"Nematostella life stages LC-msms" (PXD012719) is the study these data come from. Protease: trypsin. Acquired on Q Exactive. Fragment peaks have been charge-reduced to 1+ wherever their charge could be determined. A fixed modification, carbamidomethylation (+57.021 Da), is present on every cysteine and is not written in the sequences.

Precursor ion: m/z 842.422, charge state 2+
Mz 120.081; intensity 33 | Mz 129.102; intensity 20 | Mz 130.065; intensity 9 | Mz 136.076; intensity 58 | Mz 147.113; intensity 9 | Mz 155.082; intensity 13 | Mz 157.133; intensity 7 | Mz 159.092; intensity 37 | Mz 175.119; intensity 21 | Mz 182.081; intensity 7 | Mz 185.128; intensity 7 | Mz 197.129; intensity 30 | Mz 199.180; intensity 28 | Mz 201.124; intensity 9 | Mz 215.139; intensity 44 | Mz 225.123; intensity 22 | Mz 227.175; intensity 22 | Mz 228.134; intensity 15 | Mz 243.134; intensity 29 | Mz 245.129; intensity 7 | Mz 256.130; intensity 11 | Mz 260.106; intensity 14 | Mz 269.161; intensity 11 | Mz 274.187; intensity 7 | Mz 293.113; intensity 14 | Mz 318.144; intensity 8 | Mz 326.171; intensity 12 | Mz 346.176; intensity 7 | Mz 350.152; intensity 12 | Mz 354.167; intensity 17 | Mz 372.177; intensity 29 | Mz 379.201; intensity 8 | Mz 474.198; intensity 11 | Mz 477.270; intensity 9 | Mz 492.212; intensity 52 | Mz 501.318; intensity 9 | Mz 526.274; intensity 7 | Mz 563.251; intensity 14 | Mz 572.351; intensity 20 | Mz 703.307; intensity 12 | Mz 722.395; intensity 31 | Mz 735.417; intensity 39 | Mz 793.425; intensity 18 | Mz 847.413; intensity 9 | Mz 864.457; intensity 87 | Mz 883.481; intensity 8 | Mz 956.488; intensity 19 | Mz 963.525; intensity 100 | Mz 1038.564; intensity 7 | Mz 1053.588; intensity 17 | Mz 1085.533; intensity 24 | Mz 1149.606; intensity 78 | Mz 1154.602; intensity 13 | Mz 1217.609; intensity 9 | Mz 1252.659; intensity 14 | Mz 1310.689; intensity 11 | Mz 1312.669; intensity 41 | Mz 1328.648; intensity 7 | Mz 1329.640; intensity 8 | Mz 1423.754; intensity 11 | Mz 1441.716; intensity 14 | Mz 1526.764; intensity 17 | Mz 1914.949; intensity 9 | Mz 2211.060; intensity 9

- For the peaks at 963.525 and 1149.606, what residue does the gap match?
  The spacing of 186.081 matches tryptophan (W), whose residue mass is 186.079.

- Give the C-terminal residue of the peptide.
  Arginine, R.

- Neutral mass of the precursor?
  1682.829 Da, calculated as (m/z − 1.00728) × 2.

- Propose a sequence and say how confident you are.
  ELEYWVEYANLVR (99%)

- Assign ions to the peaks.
  m/z 175.119: y1 +R
m/z 274.187: y2 +V
m/z 501.318: y4 +NL
m/z 572.351: y5 +A
m/z 735.417: y6 +Y
m/z 864.457: y7 +E
m/z 963.525: y8 +V
m/z 1149.606: y9 +W
m/z 1312.669: y10 +Y
m/z 1441.716: y11 +E
m/z 243.134: b2 +EL
m/z 372.177: b3 +E
m/z 225.123: b2-H2O
m/z 354.167: b3-H2O
m/z 703.307: b5-H2O
m/z 215.139: a2
m/z 228.134: int. NL
m/z 293.113: int. EY
m/z 350.152: int. YW
m/z 136.076: imm Y
m/z 159.092: imm W

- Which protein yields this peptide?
  RRM domain-containing protein (NEMVEDRAFT_v1g189386, A7SFY3), residues 417 to 429.

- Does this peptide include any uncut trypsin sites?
  Missed sites: 0.

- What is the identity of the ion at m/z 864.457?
  The ion y7 gives the peak at m/z 864.457; it corresponds to the last 7 residues (EYANLVR), charge 1+.

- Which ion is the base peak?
  Peak m/z 963.525 -> y8: the last 8 residues (VEYANLVR), charge 1+.